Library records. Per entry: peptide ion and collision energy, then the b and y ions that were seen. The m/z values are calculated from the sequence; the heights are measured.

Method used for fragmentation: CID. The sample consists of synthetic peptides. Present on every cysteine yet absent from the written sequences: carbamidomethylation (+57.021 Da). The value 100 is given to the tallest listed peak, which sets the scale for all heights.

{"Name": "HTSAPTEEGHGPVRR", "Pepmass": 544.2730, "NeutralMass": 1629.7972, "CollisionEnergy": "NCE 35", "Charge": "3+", "x": [166.114, 175.119, 199.095, 215.648, 239.114, 247.622, 264.174, 292.685, 298.145, 326.146, 331.220, 361.214, 389.725, 397.183, 430.288, 454.246, 524.228, 527.341, 552.739, 569.292, 584.363, 601.265, 617.818, 653.337, 696.853, 721.422, 724.326, 728.850, 747.376, 778.443, 853.369, 907.486, 910.390, 1047.449, 1201.523], "rel": [1, 3, 1, 1, 9, 1, 1, 1, 1, 1, 1, 2, 27, 1, 1, 35, 9, 5, 1, 1, 2, 1, 13, 12, 100, 3, 3, 8, 67, 1, 3, 1, 1, 1, 1], "label": ["y2^2", "y1", "b4^2", "y3^2", "b2", "b5^2", "y4^2", "y5^2", "b6^2", "b3", "y2", "y6^2", "y7^2", "b4", "y3", "y8^2", "b10^2", "y4", "b11^2", "y10^2", "y5", "b12^2", "y11^2", "y12^2", "y13^2", "y6", "b7", "b14^2", "y14^2", "y7", "b8", "y8", "b9", "b10", "b12"]}

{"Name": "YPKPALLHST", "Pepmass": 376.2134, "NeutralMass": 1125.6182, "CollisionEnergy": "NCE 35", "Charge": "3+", "x": [120.066, 195.113, 207.098, 229.124, 261.123, 279.158, 285.666, 321.184, 335.700, 344.156, 389.218, 392.242, 433.758, 457.241, 460.771, 482.285, 486.271, 504.287, 557.308, 570.325, 641.362, 670.392, 738.414, 783.476, 866.509], "rel": [2, 1, 3, 3, 3, 7, 9, 1, 20, 7, 2, 1, 13, 34, 15, 100, 1, 10, 9, 8, 1, 2, 19, 1, 1], "label": ["y1", "b3^2", "y2", "y4^2", "b2", "b5^2", "y5^2", "y6^2", "b6^2", "y3", "b3", "b7^2", "y8^2", "y4", "b8^2", "y9^2", "b4", "b9^2", "b5", "y5", "y6", "b6", "y7", "b7", "y8"]}

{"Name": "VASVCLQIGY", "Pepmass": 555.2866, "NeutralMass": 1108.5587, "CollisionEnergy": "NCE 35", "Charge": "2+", "x": [171.113, 182.081, 239.103, 258.145, 352.187, 357.213, 480.245, 517.244, 593.329, 630.328, 753.360, 758.387, 852.428, 871.471, 928.492, 939.460], "rel": [12, 56, 12, 100, 3, 3, 27, 26, 6, 31, 5, 49, 30, 10, 69, 17], "label": ["b2", "y1", "y2", "b3", "y3", "b4", "y4", "b5", "y5", "b6", "y6", "b7", "y7", "b8", "b9", "y8"]}

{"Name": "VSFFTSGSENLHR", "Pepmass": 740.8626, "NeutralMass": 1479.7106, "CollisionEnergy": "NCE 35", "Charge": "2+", "x": [312.178, 334.176, 378.193, 406.704, 425.262, 450.220, 481.245, 500.744, 539.305, 574.278, 582.292, 647.812, 653.807, 668.347, 669.324, 691.328, 726.346, 755.379, 812.401, 813.378, 899.433, 942.420, 1000.481, 1056.463, 1147.549, 1169.547, 1294.617, 1306.606, 1381.650], "rel": [14, 6, 3, 1, 9, 6, 5, 14, 22, 27, 4, 79, 1, 18, 6, 26, 3, 22, 76, 23, 98, 2, 100, 2, 24, 10, 5, 24, 1], "label": ["y2", "b3", "y6^2", "y7^2", "y3", "y8^2", "b4", "y9^2", "y4", "y10^2", "b5", "y11^2", "b12^2", "y5", "b6", "y12^2", "b7", "y6", "y7", "b8", "y8", "b9", "y9", "b10", "y10", "b11", "y11", "b12", "y12"]}

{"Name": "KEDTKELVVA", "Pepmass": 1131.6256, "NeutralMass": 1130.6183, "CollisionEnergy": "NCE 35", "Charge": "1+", "x": [373.172, 401.276, 474.219, 530.318, 602.314, 658.413, 731.357, 759.461, 844.441, 874.488, 943.509, 1003.531, 1042.578], "rel": [1, 1, 1, 1, 6, 1, 3, 3, 13, 1, 76, 1, 100], "label": ["b3", "y4", "b4", "y5", "b5", "y6", "b6", "y7", "b7", "y8", "b8", "y9", "b9"]}

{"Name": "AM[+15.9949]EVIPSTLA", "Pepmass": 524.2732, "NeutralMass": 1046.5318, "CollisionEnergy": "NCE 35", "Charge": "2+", "x": [203.139, 219.080, 304.187, 348.122, 391.219, 447.191, 488.271, 560.275, 601.356, 657.328, 700.424, 744.360, 829.467, 845.407, 958.491, 976.502], "rel": [1, 2, 1, 5, 1, 11, 100, 75, 10, 1, 11, 1, 5, 7, 3, 1], "label": ["y2", "b2", "y3", "b3", "y4", "b4", "y5", "b5", "y6", "b6", "y7", "b7", "y8", "b8", "b9", "y9"]}

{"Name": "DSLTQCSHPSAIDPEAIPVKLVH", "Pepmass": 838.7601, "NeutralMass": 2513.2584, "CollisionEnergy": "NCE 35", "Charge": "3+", "x": [255.145, 298.200, 316.150, 346.726, 368.229, 403.268, 417.198, 465.193, 496.324, 545.257, 551.835, 557.235, 595.393, 609.348, 649.296, 665.890, 692.445, 701.409, 705.287, 706.809, 755.336, 792.319, 793.451, 805.529, 855.375, 861.981, 876.567, 905.497, 911.917, 929.378, 960.444, 985.512, 1005.609, 1026.431, 1049.541, 1100.065, 1102.662, 1113.463, 1130.568, 1156.607, 1180.102, 1184.500, 1217.689, 1297.584, 1330.773, 1401.810, 1412.611, 1488.842, 1509.664, 1585.895, 1638.706, 1709.744, 1822.828, 1970.016], "rel": [3, 15, 2, 10, 4, 3, 5, 1, 5, 3, 59, 3, 5, 12, 1, 8, 100, 11, 7, 8, 10, 11, 34, 20, 30, 6, 15, 9, 20, 15, 3, 15, 9, 3, 14, 17, 35, 7, 10, 5, 77, 5, 6, 16, 4, 1, 44, 1, 1, 1, 1, 1, 6, 1], "label": ["y2", "y5^2", "b3", "y6^2", "y3", "y7^2", "b4", "b8^2", "y4", "b5", "y10^2", "b10^2", "y5", "y11^2", "b12^2", "y12^2", "y6", "y13^2", "b6", "b13^2", "b14^2", "b7", "y15^2", "y7", "b16^2", "y16^2", "y8", "y17^2", "b17^2", "b8", "b18^2", "y18^2", "y9", "b9", "y19^2", "y20^2", "y10", "b10", "b21^2", "y21^2", "b22^2", "b11", "y11", "b12", "y12", "y13", "b13", "y14", "b14", "y15", "b15", "b16", "b17", "y18"]}

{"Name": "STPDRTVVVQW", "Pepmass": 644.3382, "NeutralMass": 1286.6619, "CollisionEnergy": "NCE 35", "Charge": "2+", "x": [189.087, 205.097, 286.140, 333.156, 379.196, 401.167, 428.730, 432.224, 444.259, 478.264, 531.293, 542.293, 550.298, 557.268, 630.361, 658.315, 731.409, 757.384, 856.452, 887.510, 955.521, 1083.579, 1099.589, 1200.637], "rel": [2, 13, 1, 39, 1, 1, 5, 29, 1, 10, 19, 61, 100, 4, 7, 1, 1, 31, 66, 2, 99, 39, 11, 1], "label": ["b2", "y1", "b3", "y2", "b7^2", "b4", "b8^2", "y3", "y7^2", "b9^2", "y4", "b10^2", "y9^2", "b5", "y5", "b6", "y6", "b7", "b8", "y7", "b9", "b10", "y9", "y10"]}

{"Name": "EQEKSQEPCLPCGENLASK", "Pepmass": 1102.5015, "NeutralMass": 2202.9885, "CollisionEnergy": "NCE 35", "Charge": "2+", "x": [387.151, 418.266, 488.232, 515.246, 532.309, 602.278, 615.277, 661.352, 663.803, 673.316, 718.373, 730.337, 737.837, 836.851, 845.382, 859.379, 878.404, 893.872, 909.430, 950.414, 956.432, 973.951, 975.456, 985.933, 1029.449, 1088.541, 1116.463, 1229.547, 1248.571, 1326.599, 1345.624, 1474.667, 1486.630, 1543.652, 1602.725, 1672.694, 1689.757, 1786.737, 1817.852, 1899.821, 1946.895, 1970.858], "rel": [1, 1, 1, 1, 5, 5, 1, 1, 1, 1, 4, 5, 1, 1, 1, 23, 3, 1, 16, 1, 2, 10, 73, 2, 9, 7, 1, 24, 2, 1, 100, 12, 2, 1, 3, 5, 14, 1, 1, 3, 1, 2], "label": ["b3", "y4", "y9^2", "b4", "y5", "b5", "b10^2", "y6", "b11^2", "y12^2", "y7", "b6", "y13^2", "b14^2", "y15^2", "b7", "y8", "b15^2", "y16^2", "b16^2", "b8", "y17^2", "y9", "b17^2", "b18^2", "y10", "b9", "b10", "y11", "b11", "y12", "y13", "b12", "b13", "y14", "b14", "y15", "b15", "y16", "b16", "y17", "b17"]}

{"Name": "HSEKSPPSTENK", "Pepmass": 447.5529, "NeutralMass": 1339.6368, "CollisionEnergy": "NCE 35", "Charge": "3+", "x": [147.113, 225.098, 246.127, 261.156, 333.664, 338.169, 354.141, 382.190, 386.695, 425.706, 430.211, 476.230, 482.236, 491.246, 494.259, 540.751, 558.780, 569.268, 578.278, 597.773, 602.296, 675.331, 763.373, 772.384, 859.416, 951.453], "rel": [8, 9, 2, 18, 21, 8, 12, 7, 98, 31, 100, 8, 29, 7, 39, 71, 12, 14, 15, 19, 24, 31, 1, 9, 3, 1], "label": ["y1", "b2", "y4^2", "y2", "b6^2", "y6^2", "b3", "b7^2", "y7^2", "b8^2", "y8^2", "b9^2", "b4", "y4", "y9^2", "b10^2", "y10^2", "b5", "y5", "b11^2", "y11^2", "y6", "b7", "y7", "y8", "b9"]}